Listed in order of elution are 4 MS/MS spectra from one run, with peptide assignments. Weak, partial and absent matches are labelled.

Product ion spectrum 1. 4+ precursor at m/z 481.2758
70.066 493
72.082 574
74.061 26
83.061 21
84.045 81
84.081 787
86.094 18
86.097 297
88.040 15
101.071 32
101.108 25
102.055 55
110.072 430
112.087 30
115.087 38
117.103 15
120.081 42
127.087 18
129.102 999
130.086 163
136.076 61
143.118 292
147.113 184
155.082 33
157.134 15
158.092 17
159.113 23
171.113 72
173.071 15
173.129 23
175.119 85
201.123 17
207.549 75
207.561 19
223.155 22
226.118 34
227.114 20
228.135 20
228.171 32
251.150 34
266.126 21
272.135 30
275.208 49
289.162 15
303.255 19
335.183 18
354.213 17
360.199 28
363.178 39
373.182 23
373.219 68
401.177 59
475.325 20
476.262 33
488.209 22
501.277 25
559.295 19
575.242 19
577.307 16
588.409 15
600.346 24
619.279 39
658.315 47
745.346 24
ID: AVSREDSVKPGAHLTVKK (prob. 90%)
Peak identities: Imm-P 70.066, Imm-V 72.082, y1 2+ 74.061, Imm-E-H2O 84.045, Imm-K-NH3 84.081, Imm-L/I 86.097, Imm-D 88.040, Imm-K 101.108, Imm-E 102.055, Imm-H 110.072, Imm-R-NH3 112.087, internal PG-CO 127.087, y1-H2O 129.102, y1-NH3 130.086, a2 143.118, y1 147.113, internal PG 155.082, y4 3+ 159.113, b2 171.113, internal TV-CO 173.129, internal TV 201.123, internal HL-CO 223.155, internal PGA 226.118, internal VK 228.171, internal HL 251.150, internal GAH 266.126, y2 275.208, internal KPGA 354.213, internal PGAH 363.178, b7 2+ 373.182, internal RED 401.177, y4 475.325, internal PGAHL 476.262, internal SRED 488.209, internal PGAHLT 577.307, y5 588.409, b6 658.315, b7 745.346

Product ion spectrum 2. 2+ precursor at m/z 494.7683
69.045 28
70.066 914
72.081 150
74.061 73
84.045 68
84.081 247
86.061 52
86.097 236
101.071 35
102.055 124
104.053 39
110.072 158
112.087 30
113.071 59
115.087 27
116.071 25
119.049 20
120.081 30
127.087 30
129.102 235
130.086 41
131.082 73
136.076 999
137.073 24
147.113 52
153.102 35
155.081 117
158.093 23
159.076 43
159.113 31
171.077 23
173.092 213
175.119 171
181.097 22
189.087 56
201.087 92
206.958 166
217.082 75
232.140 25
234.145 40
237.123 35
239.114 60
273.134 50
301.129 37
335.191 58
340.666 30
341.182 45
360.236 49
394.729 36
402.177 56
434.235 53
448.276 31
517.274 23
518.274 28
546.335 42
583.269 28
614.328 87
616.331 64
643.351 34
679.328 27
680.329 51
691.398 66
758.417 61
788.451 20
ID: AEPGSVITSK (prob. 99%)
Peak identities: Imm-P 70.066, Imm-V 72.081, Imm-T 74.061, Imm-E-H2O 84.045, Imm-K-NH3 84.081, Imm-L/I 86.097, Imm-E 102.055, y1-H2O 129.102, y1-NH3 130.086, y1 147.113, a2 173.092, b2 201.087, y2 234.145, y3 335.191, internal PGSV 341.182, y8 2+ 394.729, y4 448.276, y7 691.398, y8 788.451

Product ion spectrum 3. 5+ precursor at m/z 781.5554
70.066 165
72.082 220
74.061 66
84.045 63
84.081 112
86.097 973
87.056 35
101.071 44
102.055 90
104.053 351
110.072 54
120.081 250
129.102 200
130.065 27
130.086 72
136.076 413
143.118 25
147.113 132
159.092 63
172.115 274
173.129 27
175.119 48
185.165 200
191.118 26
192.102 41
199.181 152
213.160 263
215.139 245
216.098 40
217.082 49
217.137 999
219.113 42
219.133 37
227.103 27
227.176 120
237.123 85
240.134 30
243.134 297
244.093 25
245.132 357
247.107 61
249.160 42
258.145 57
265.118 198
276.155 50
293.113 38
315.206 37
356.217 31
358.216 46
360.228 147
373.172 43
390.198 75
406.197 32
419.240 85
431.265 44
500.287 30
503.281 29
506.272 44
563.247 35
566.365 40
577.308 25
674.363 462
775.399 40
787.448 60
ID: MLLEYTDSSYDEKRYTMGDAPDFDRSQWLNEK (prob. 60%)
Peak identities: Imm-P 70.066, y1 2+ 74.061, Imm-E-H2O 84.045, Imm-K-NH3 84.081, Imm-L/I 86.097, Imm-N 87.056, Imm-Q 101.071, Imm-E 102.055, Imm-M 104.053, Imm-F 120.081, y1-H2O 129.102, y1-NH3 130.086, Imm-Y 136.076, y1 147.113, Imm-W 159.092, internal LL-CO 199.181, internal LE-CO 215.139, internal SQ 216.098, internal TD 217.082, a2 217.137, internal LL 227.176, internal YT-CO 237.123, internal LE 243.134, internal NE 244.093, b2 245.132, internal YT-H2O 247.107, y2-H2O 258.145, internal YT 265.118, y2 276.155, internal EY 293.113, internal LLE 356.217, b3 358.216, y3-NH3 373.172, y3 390.198, internal LEY 406.197, y4 503.281, internal EKRY 577.308

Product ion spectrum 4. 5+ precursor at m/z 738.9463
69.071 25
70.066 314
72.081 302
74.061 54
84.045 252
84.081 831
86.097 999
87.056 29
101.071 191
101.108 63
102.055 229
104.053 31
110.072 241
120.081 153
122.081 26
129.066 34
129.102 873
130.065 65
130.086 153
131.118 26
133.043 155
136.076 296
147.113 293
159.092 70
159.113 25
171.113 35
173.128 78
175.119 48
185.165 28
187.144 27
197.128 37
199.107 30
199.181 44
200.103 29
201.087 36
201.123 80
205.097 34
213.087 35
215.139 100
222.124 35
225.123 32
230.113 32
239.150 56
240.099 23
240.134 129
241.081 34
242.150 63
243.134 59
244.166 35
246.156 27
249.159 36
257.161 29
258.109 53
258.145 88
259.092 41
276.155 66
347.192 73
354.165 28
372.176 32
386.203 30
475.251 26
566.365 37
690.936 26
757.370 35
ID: KQELEEIC[Carbamidomethyl]HDLEARVEEEEERC[Carbamidomethyl]QYLQAEK (prob. 90%)
Peak identities: Imm-V 72.081, y1 2+ 74.061, Imm-E-H2O 84.045, Imm-K-NH3 84.081, Imm-L/I 86.097, Imm-Q 101.071, a1 101.108, Imm-E 102.055, Imm-H 110.072, b2-H2O 2+ 120.081, y1-H2O 129.102, y1-NH3 130.086, Imm-C(cam) 133.043, Imm-Y 136.076, y1 147.113, internal QA 200.103, internal EA 201.087, internal EL-CO 215.139, internal EL-H2O 225.123, internal QE-CO 230.113, b2-H2O 239.150, internal QE-H2O 240.099, b2-NH3 240.134, internal EE-H2O 241.081, internal LQ 242.150, internal EL 243.134, b2 257.161, internal QE 258.109, y2-H2O 258.145, internal EE 259.092, y2 276.155, y3 347.192, internal ELE-H2O 354.165, internal ELE 372.176, b3 386.203, y4 475.251, b6 757.370

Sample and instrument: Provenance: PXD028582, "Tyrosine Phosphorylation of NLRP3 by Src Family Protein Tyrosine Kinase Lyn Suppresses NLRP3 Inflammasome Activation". The biological source of the sample is Mus musculus. The digest was prepared with trypsin. Tandem mass spectra were obtained on Q Exactive HF.